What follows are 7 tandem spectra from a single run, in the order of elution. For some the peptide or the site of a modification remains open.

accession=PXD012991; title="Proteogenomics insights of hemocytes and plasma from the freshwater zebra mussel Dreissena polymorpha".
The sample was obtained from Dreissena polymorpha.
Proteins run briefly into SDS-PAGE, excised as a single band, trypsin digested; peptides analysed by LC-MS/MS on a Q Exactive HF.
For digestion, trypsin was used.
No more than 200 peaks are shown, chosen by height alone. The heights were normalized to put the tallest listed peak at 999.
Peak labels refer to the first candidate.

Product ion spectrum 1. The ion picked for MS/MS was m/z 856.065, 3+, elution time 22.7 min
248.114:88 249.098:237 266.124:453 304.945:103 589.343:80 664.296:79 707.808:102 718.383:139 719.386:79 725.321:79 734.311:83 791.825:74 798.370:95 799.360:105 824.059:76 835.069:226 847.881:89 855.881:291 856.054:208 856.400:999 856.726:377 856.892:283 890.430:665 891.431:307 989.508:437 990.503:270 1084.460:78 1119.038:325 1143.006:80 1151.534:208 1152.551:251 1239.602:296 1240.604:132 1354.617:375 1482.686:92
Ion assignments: 589.343 is y5, 718.383 is y6 +E, 890.430 is y8 +GD, 989.508 is y9 +V, 1152.551 is y10 +Y, 1239.602 is y11 +S, 1354.617 is y12 +D, 266.124 is b2 +HQ, 664.296 is b12^2, 707.808 is b13^2 +S, 248.114 is b2-18, 249.098 is b2-17, 719.386 is y6 isotope, 891.431 is y8 isotope, 990.503 is y9 isotope, 1240.604 is y11 isotope
Possible sequences: {"HQGVM[Oxidation]VGMGQK[Carbamyl]DSYVGDEAQSKR": "30%", "something unlisted": "70%"}

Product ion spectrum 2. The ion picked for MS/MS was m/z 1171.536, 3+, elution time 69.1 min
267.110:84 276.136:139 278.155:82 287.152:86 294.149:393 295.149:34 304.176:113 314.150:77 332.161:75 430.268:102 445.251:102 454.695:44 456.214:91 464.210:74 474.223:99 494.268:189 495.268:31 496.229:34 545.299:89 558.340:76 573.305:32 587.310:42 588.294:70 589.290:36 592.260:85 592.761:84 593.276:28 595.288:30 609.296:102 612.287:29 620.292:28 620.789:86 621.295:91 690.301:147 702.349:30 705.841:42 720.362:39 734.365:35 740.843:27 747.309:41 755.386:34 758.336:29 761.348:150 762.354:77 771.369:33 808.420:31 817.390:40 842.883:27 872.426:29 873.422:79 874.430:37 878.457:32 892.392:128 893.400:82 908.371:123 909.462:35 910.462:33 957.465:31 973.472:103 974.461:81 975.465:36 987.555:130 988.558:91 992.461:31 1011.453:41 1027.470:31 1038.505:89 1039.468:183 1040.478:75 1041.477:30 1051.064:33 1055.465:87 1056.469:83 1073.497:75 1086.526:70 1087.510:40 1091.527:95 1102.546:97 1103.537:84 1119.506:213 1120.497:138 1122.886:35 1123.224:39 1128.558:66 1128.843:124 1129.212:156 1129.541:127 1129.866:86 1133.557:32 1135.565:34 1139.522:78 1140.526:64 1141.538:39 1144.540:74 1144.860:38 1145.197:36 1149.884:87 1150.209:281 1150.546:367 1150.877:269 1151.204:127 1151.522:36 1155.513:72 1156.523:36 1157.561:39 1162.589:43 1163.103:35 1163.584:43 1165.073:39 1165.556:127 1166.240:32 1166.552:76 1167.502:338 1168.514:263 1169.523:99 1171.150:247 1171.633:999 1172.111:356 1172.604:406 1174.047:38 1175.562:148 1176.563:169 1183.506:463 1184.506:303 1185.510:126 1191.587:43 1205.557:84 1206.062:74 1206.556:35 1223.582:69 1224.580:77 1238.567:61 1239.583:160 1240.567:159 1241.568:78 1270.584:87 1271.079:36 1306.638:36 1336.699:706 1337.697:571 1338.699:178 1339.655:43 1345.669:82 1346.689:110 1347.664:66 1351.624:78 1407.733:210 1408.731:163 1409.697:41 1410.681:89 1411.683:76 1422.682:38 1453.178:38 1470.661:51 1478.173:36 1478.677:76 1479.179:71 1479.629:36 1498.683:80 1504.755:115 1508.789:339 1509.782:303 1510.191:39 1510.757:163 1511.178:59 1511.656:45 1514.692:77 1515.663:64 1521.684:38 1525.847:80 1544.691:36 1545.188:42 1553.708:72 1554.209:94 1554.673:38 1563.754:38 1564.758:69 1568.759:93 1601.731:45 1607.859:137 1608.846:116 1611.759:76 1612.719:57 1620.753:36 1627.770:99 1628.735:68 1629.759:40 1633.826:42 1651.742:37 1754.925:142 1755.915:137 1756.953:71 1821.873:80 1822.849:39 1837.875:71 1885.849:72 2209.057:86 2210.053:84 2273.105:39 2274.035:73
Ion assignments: 294.149 is y2 +M[Oxidation]K, 494.268 is y4 +SI, 609.296 is y5 +N[Deamidated], 873.422 is y7 +TY, 974.461 is y8 +T, 1240.567 is y10 +HE, 620.789 is y10^2, 1410.681 is y12 +GI, 705.841 is y12^2, 1568.759 is y14 +SA, 1885.849 is y17 +GME, 1073.497 is y19^2 +FL, 1165.556 is y21^2 +PS, 304.176 is b2 +FR, 464.210 is b3 +C[Carbamidomethyl], 690.301 is b5 +PE, 908.371 is b7 +SM, 454.695 is b7^2, 1055.465 is b8 +F, 1183.506 is b9 +Q, 592.260 is b9^2, 1514.692 is b12 +PSF, 1627.770 is b13 +L, 842.883 is b14^2 +G, 1205.557 is b21^2, 1510.191 is b26^2, 1553.708 is b27^2 +S, 430.268 is y4-64, 545.299 is y5-64, 910.462 is y8-64, 1176.563 is y10-64, 1133.557 is y21-64^2, 287.152 is b2-17, 1544.691 is b27-18^2, 1601.731 is b28-17^2, 1155.513 is a9, 1150.209 is prec-64^3, 314.150 is internal-PSF-18, 332.161 is internal-PSF, 445.251 is internal-PSFL, 295.149 is y2 isotope, 495.268 is y4 isotope, 592.761 is b9^2 isotope, 621.295 is y10^2 isotope, 874.430 is y7 isotope, 975.465 is y8 isotope, 1056.469 is b8 isotope, 1150.546 is prec-64^3 isotope, 1150.877 is prec-64^3 2nd isotope, 1151.204 is prec-64^3 3rd isotope, 1156.523 is a9 isotope, 1184.506 is b9 isotope, 1185.510 is b9 2nd isotope, 1206.062 is b21^2 isotope, 1206.556 is b21^2 2nd isotope, 1241.568 is y10 isotope, 1411.683 is y12 isotope, 1545.188 is b27-18^2 isotope, 1554.209 is b27^2 isotope
Possible sequences: {"FRC[Carbamidomethyl]PESMFQPSFLGMESAGIHETTYN[Deamidated]SIM[Oxidation]K": "90%"}

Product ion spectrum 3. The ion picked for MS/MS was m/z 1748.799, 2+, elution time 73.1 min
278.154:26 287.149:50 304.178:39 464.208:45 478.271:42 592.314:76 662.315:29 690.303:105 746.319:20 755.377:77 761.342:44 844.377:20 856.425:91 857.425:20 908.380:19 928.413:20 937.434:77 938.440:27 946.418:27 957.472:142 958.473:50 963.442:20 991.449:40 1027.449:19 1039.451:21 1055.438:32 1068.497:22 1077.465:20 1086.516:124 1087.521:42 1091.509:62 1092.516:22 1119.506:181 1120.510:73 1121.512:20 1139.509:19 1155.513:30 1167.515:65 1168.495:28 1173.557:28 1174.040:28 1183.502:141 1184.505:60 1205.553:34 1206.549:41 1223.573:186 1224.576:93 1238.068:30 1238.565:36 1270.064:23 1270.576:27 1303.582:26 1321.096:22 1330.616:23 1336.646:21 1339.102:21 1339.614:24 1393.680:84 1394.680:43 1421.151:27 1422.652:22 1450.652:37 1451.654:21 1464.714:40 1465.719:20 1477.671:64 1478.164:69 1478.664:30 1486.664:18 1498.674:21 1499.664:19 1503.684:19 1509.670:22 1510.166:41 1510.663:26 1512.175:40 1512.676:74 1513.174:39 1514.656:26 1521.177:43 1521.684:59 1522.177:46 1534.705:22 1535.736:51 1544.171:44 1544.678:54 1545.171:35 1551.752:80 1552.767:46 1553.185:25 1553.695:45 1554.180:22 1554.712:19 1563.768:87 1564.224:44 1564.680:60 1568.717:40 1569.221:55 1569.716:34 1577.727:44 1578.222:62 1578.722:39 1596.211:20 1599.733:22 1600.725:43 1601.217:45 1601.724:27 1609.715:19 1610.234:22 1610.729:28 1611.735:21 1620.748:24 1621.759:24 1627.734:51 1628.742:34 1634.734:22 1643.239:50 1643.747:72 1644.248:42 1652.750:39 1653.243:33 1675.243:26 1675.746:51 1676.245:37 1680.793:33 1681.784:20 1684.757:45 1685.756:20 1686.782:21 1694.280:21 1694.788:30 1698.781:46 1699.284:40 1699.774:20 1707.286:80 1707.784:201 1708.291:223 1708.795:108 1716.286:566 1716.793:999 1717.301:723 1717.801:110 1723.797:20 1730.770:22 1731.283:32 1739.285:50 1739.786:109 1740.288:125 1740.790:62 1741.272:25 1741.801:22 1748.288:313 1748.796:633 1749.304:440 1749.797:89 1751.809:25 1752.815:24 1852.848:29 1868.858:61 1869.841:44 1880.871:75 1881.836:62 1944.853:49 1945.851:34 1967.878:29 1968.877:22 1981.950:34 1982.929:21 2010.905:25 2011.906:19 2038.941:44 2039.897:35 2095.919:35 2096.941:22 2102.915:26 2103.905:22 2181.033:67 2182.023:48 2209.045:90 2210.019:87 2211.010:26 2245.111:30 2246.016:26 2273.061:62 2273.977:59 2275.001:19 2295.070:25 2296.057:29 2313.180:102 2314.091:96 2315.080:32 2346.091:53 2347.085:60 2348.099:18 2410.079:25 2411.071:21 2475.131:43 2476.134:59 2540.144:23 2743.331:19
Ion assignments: 278.154 is y2 +MK, 478.271 is y4 +SI, 592.314 is y5 +N, 755.377 is y6 +Y, 856.425 is y7 +T, 957.472 is y8 +T, 1086.516 is y9 +E, 1223.573 is y10 +H, 1336.646 is y11 +I, 1393.680 is y12 +G, 1464.714 is y13 +A, 1551.752 is y14 +S, 1680.793 is y15 +E, 1868.858 is y17 +GM, 1981.950 is y18 +L, 304.178 is b2 +FR, 464.208 is b3 +C[Carbamidomethyl], 690.303 is b5 +PE, 761.342 is b6 +A, 908.380 is b7 +M[Oxidation], 1055.438 is b8 +F, 1183.502 is b9 +Q, 1514.656 is b12 +PSF, 1627.734 is b13 +L, 1684.757 is b14 +G, 1944.853 is b16 +ME, 2102.915 is b18 +SA, 2410.079 is b21 +GIH, 1205.553 is b21^2, 1270.064 is b22^2 +E, 1509.670 is b26^2, 1553.185 is b27^2 +S, 1609.715 is b28^2 +I, 1675.243 is b29^2 +M, 1068.497 is y9-18, 1206.549 is y10-17, 2295.070 is y21-18, 287.149 is b2-17, 844.377 is b7-64, 991.449 is b8-64, 1119.506 is b9-64, 1450.652 is b12-64, 1751.809 is b15-64, 1967.878 is b17-64, 2346.091 is b21-64, 2475.131 is b22-64, 1544.171 is b27-18^2, 1600.725 is b28-18^2, 1027.449 is a8, 1155.513 is a9, 1486.664 is a12, 1739.285 is prec-18^2, 1748.288 is prec^2, 857.425 is y7 isotope, 958.473 is y8 isotope, 1087.521 is y9 isotope, 1120.510 is b9-64 isotope, 1121.512 is b9-64 2nd isotope, 1184.505 is b9 isotope, 1224.576 is y10 isotope, 1270.576 is b22^2 isotope, 1394.680 is y12 isotope, 1451.654 is b12-64 isotope, 1465.719 is y13 isotope, 1510.166 is b26^2 isotope, 1510.663 is b26^2 2nd isotope, 1544.678 is b27-18^2 isotope, 1545.171 is b27-18^2 2nd isotope, 1552.767 is y14 isotope, 1553.695 is b27^2 isotope, 1601.217 is b28-18^2 isotope, 1601.724 is b28-18^2 2nd isotope, 1628.742 is b13 isotope, 1675.746 is b29^2 isotope, 1676.245 is b29^2 2nd isotope, 1681.784 is y15 isotope, 1685.756 is b14 isotope, 1739.786 is prec-18^2 isotope, 1740.288 is prec-18^2 2nd isotope, 1740.790 is prec-18^2 3rd isotope, 1748.796 is prec^2 isotope, 1749.304 is prec^2 2nd isotope, 1749.797 is prec^2 3rd isotope, 1752.815 is b15-64 isotope, 1945.851 is b16 isotope, 1968.877 is b17-64 isotope, 2103.905 is b18 isotope, 2296.057 is y21-18 isotope, 2347.085 is b21-64 isotope, 2348.099 is b21-64 2nd isotope, 2411.071 is b21 isotope, 2476.134 is b22-64 isotope
Possible sequences: {"FRC[Carbamidomethyl]PEAM[Oxidation]FQPSFLGMESAGIHETTYNSIMK at M+1": "95%"}

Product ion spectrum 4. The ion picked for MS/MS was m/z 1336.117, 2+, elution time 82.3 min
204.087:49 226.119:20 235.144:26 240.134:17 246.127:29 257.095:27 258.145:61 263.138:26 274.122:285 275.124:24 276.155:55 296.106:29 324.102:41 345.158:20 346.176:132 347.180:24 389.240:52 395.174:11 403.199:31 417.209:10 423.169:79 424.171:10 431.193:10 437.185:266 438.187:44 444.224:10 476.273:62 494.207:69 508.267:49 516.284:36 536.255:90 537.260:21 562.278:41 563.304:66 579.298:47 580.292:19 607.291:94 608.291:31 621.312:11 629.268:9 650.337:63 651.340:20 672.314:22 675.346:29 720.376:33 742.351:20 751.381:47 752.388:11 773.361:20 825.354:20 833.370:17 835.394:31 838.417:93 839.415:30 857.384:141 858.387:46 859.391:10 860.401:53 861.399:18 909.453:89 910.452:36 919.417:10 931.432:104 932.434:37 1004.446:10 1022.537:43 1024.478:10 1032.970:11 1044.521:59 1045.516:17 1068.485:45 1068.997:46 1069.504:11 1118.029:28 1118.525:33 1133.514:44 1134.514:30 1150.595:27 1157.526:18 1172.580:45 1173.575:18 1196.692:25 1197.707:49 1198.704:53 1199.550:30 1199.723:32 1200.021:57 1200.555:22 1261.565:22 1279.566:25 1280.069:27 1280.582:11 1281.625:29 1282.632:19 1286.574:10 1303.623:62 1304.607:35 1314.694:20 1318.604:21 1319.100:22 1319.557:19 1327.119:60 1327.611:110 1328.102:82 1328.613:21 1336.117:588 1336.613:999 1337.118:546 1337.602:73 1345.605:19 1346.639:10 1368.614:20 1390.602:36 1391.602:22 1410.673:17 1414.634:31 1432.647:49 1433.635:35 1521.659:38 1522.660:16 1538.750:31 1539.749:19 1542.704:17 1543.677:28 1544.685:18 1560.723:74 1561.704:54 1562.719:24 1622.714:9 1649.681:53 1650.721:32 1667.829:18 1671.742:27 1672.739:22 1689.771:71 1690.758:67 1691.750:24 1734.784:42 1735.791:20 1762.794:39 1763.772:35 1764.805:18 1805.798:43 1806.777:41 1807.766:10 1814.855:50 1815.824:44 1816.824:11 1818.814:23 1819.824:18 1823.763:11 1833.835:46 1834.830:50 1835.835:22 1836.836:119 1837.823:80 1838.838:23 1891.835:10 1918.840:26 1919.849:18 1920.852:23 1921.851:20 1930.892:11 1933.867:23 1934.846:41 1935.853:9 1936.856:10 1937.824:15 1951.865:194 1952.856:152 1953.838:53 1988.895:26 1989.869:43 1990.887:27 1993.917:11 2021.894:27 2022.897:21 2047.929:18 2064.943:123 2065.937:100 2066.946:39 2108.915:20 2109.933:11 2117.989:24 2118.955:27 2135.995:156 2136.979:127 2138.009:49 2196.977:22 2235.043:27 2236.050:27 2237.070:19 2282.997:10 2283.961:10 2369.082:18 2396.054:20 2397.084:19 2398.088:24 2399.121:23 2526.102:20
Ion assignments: 276.155 is y2 +EK, 389.240 is y3 +L, 476.273 is y4 +S, 563.304 is y5 +S, 650.337 is y6 +S, 751.381 is y7 +T, 838.417 is y8 +S, 909.453 is y9 +A, 1022.537 is y10 +I, 1150.595 is y11 +Q, 1281.625 is y12 +M, 1410.673 is y13 +E, 1538.750 is y14 +Q, 1689.771 is y15 +E[Cation:Na], 1836.836 is y16 +F, 1951.865 is y17 +D, 2064.943 is y18 +L, 1032.970 is y18^2, 2135.995 is y19 +A, 1068.485 is y19^2, 2235.043 is y20 +V, 1118.029 is y20^2, 1199.550 is y21^2 +Y, 1279.566 is y22^2 +C[Carbamidomethyl], 274.122 is b2 +LC[Carbamidomethyl], 437.185 is b3 +Y, 536.255 is b4 +V, 607.291 is b5 +A, 720.376 is b6 +L, 835.394 is b7 +D, 1133.514 is b9 +FE[Cation:Na], 1261.565 is b10 +Q, 1390.602 is b11 +E, 1521.659 is b12 +M, 1649.681 is b13 +Q, 1762.794 is b14 +I, 1833.835 is b15 +A, 1920.852 is b16 +S, 2021.894 is b17 +T, 2108.915 is b18 +S, 2282.997 is b20 +SS, 2396.054 is b21 +L, 258.145 is y2-18, 1671.742 is y15-18, 1818.814 is y16-18, 1933.867 is y17-18, 1934.846 is y17-17, 2047.929 is y18-17, 1024.478 is y18-17^2, 2117.989 is y19-18, 2118.955 is y19-17, 1815.824 is b15-18, 246.127 is a2, 579.298 is a5, 1734.784 is a14, 1327.119 is prec-18^2, 1327.611 is prec-17^2, 1336.117 is prec^2, 235.144 is internal-YV-28, 263.138 is internal-YV, 296.106 is internal-C[Carbamidomethyl]Y-28, 324.102 is internal-C[Carbamidomethyl]Y, 423.169 is internal-C[Carbamidomethyl]YV, 494.207 is internal-C[Carbamidomethyl]YVA, 275.124 is b2 isotope, 424.171 is internal-C[Carbamidomethyl]YV isotope, 438.187 is b3 isotope, 537.260 is b4 isotope, 608.291 is b5 isotope, 651.340 is y6 isotope, 752.388 is y7 isotope, 839.415 is y8 isotope, 910.452 is y9 isotope, 1118.525 is y20^2 isotope, 1134.514 is b9 isotope, 1280.069 is y22^2 isotope, 1280.582 is y22^2 2nd isotope, 1282.632 is y12 isotope, 1328.102 is prec-17^2 isotope, 1328.613 is prec-17^2 2nd isotope, 1336.613 is prec^2 isotope, 1337.118 is prec^2 2nd isotope, 1391.602 is b11 isotope, 1522.660 is b12 isotope, 1539.749 is y14 isotope, 1672.739 is y15-18 isotope, 1735.791 is a14 isotope, 1816.824 is b15-18 isotope, 1819.824 is y16-18 isotope, 1834.830 is b15 isotope, 1835.835 is b15 2nd isotope, 1921.851 is b16 isotope, 1935.853 is y17-17 isotope, 1936.856 is y17-17 2nd isotope, 1952.856 is y17 isotope, 2022.897 is b17 isotope, 2065.937 is y18 isotope, 2066.946 is y18 2nd isotope, 2109.933 is b18 isotope, 2236.050 is y20 isotope, 2237.070 is y20 2nd isotope
Possible sequences: {"LC[Carbamidomethyl]YVALDFEQEMQIASTSSSLEK plus a sodium ion in place of a proton (+21.982 Da), site not determined": "90%"}

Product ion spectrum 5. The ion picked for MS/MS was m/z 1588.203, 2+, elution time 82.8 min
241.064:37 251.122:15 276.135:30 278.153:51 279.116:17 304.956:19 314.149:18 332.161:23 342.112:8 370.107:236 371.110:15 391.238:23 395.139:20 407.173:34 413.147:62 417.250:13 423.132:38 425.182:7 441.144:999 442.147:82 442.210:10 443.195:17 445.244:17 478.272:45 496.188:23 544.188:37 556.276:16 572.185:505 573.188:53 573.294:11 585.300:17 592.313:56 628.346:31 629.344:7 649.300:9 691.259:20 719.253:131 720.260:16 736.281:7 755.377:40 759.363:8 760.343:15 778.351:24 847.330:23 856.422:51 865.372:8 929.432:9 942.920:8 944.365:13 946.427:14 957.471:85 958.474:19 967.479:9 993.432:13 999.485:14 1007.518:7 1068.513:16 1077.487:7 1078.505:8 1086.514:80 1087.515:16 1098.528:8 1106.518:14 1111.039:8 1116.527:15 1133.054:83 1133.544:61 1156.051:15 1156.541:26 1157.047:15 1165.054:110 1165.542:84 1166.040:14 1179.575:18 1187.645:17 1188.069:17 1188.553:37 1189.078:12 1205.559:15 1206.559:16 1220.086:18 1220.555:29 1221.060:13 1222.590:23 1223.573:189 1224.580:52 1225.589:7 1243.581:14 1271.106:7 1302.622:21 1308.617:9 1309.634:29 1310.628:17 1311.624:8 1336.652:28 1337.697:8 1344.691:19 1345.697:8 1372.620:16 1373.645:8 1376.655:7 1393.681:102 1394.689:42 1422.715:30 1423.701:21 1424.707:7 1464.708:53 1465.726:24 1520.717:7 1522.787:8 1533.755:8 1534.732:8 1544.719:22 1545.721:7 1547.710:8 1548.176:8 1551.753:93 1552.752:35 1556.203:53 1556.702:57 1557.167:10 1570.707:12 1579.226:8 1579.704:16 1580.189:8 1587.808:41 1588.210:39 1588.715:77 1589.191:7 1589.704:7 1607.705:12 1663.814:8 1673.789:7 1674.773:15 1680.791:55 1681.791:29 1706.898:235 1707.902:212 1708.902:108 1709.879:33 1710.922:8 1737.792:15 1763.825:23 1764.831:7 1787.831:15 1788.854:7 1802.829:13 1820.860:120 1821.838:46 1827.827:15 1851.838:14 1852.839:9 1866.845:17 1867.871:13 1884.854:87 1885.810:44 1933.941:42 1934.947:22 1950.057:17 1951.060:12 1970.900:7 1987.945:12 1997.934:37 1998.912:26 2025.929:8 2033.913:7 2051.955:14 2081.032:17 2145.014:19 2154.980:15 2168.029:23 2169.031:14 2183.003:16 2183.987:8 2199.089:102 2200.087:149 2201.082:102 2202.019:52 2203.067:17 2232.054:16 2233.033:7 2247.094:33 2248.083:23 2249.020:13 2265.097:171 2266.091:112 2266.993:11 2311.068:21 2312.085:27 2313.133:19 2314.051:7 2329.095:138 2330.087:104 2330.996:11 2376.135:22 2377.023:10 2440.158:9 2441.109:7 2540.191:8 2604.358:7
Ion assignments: 278.153 is y2 +MK, 391.238 is y3 +I, 478.272 is y4 +S, 592.313 is y5 +N, 755.377 is y6 +Y, 856.422 is y7 +T, 957.471 is y8 +T, 1086.514 is y9 +E, 1223.573 is y10 +H, 1336.652 is y11 +I, 1393.681 is y12 +G, 1464.708 is y13 +A, 1551.753 is y14 +S, 1680.791 is y15 +E, 1827.827 is y16 +M[Oxidation], 1884.854 is y17 +G, 942.920 is y17^2, 1997.934 is y18 +L, 2145.014 is y19 +F, 2232.054 is y20 +S, 1116.527 is y20^2, 2329.095 is y21 +P, 1165.054 is y21^2, 1302.622 is y23^2 +FQ, 241.064 is b2 +C[Pyro-carbamidomethyl]P, 370.107 is b3 +E, 441.144 is b4 +A, 572.185 is b5 +M, 719.253 is b6 +F, 944.365 is b8 +QP, 1068.513 is y9-18, 1205.559 is y10-18, 1206.559 is y10-17, 1376.655 is y12-17, 1534.732 is y14-17, 1763.825 is y16-64, 1820.860 is y17-64, 1866.845 is y17-18, 1933.941 is y18-64, 2168.029 is y20-64, 2265.097 is y21-64, 2311.068 is y21-18, 1133.054 is y21-64^2, 1156.051 is y21-18^2, 1156.541 is y21-17^2, 1220.555 is y22-17^2, 423.132 is b4-18, 342.112 is a3, 413.147 is a4, 544.188 is a5, 691.259 is a6, 1556.203 is prec-64^2, 1588.210 is prec^2, 251.122 is internal-MF-28, 276.135 is internal-FQ, 279.116 is internal-MF, 314.149 is internal-PSF-18, 332.161 is internal-PSF, 407.173 is internal-MFQ, 445.244 is internal-PSFL, 649.300 is internal-PSFLGM[Oxidation], 371.110 is b3 isotope, 442.147 is b4 isotope, 573.188 is b5 isotope, 720.260 is b6 isotope, 958.474 is y8 isotope, 1087.515 is y9 isotope, 1157.047 is y21-17^2 isotope, 1221.060 is y22-17^2 isotope, 1224.580 is y10 isotope, 1225.589 is y10 2nd isotope, 1394.689 is y12 isotope, 1552.752 is y14 isotope, 1556.702 is prec-64^2 isotope, 1588.715 is prec^2 isotope, 1681.791 is y15 isotope, 1764.831 is y16-64 isotope, 1934.947 is y18-64 isotope, 2169.031 is y20-64 isotope, 2266.091 is y21-64 isotope, 2312.085 is y21-18 isotope, 2330.087 is y21 isotope
Possible sequences: {"C[Pyro-carbamidomethyl]PEAMFQPSFLGM[Oxidation]ESAGIHETTYNSIMK": "75%", "something unlisted": "25%"}

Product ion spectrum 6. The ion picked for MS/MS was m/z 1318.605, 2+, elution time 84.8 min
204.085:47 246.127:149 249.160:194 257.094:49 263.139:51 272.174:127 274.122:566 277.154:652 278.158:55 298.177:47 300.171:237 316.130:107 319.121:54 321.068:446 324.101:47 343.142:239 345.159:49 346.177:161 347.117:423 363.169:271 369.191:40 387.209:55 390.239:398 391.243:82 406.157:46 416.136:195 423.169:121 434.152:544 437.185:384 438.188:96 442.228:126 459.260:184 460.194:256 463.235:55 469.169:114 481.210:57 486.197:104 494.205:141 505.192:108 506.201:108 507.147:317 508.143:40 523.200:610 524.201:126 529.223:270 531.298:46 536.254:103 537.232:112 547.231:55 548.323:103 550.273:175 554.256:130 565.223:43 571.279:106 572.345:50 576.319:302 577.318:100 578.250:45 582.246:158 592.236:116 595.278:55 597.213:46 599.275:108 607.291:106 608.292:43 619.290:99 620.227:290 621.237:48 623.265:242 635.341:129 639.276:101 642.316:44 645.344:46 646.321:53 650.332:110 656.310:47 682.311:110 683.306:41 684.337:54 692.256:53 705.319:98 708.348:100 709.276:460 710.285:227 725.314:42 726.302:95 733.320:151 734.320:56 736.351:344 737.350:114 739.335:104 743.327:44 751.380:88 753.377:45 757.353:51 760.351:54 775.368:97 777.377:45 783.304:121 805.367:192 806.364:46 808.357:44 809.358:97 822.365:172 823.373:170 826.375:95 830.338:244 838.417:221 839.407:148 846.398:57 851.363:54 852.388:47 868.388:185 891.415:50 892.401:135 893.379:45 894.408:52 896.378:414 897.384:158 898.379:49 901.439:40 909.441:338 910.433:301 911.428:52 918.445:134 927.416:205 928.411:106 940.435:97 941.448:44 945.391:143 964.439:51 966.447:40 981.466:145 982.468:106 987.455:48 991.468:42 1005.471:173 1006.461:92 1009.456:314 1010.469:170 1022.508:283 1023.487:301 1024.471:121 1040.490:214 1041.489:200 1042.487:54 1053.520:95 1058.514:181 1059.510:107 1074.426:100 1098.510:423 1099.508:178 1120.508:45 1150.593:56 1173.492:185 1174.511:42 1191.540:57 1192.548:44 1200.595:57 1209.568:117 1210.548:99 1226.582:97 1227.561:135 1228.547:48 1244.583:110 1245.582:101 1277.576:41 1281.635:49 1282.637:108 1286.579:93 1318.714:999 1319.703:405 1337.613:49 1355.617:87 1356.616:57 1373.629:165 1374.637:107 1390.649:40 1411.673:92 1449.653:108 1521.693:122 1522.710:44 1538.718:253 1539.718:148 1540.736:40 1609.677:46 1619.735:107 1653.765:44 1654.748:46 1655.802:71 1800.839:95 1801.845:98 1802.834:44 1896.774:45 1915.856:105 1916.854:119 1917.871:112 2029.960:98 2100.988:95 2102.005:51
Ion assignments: 650.332 is y6, 751.380 is y7 +T, 838.417 is y8 +S, 909.441 is y9 +A, 1282.637 is y12 +MQ[Deamidated]I, 1411.673 is y13 +E, 1654.748 is y15 +DQ, 2029.960 is y18 +LDF, 2100.988 is y19 +A, 274.122 is b2 +LC[Carbamidomethyl], 437.185 is b3 +Y, 536.254 is b4 +V, 607.291 is b5 +A, 1521.693 is y14-18, 892.401 is y16-18^2, 1006.461 is y18-18^2, 246.127 is a2, 438.188 is b3 isotope, 608.292 is b5 isotope, 2102.005 is y19 isotope
Possible sequences: {"LC[Carbamidomethyl]YVALDFDQEMQ[Deamidated]IASTSSSLEK": "40%", "LC[Carbamidomethyl]YVALDFDQEMQIASTSSSLEK at M+1": "35%", "something unlisted": "25%"}
A deamidated peptide is hard to tell from a heavier isotope of the unmodified one.

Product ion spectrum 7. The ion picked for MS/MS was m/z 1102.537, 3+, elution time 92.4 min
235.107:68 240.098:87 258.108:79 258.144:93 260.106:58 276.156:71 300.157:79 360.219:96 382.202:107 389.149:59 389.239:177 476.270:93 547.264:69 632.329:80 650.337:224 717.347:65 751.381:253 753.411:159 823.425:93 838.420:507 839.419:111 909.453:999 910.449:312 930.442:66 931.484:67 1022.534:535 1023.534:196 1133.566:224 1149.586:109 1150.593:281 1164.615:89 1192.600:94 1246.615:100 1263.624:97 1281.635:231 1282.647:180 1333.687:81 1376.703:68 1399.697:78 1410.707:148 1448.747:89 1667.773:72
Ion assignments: 276.156 is y2 +EK, 389.239 is y3 +L, 476.270 is y4 +S, 650.337 is y6 +SS, 751.381 is y7 +T, 838.420 is y8 +S, 909.453 is y9 +A, 1022.534 is y10 +I, 1150.593 is y11 +Q, 1281.635 is y12 +M, 1667.773 is y15 +EQE, 547.264 is b8^2, 1192.600 is b9 +V, 1263.624 is b10 +A, 632.329 is b10^2, 1376.703 is b11 +L, 258.144 is y2-18, 1133.566 is y11-17, 382.202 is b3-18, 753.411 is b6-17, 1246.615 is b10-17, 240.098 is internal-EQ-18, 258.108 is internal-EQ, 260.106 is internal-MQ, 300.157 is internal-ALD, 389.149 is internal-QEM, 839.419 is y8 isotope, 910.449 is y9 isotope, 1023.534 is y10 isotope, 1282.647 is y12 isotope
Possible sequences: {"DIK[Carbamyl]EKLC[Carbamidomethyl]YVALDFEQEMQIASTSSSLEK": "55%", "DIKEK[Carbamyl]LC[Carbamidomethyl]YVALDFEQEMQIASTSSSLEK": "35%"}
The site of the modification is ambiguous.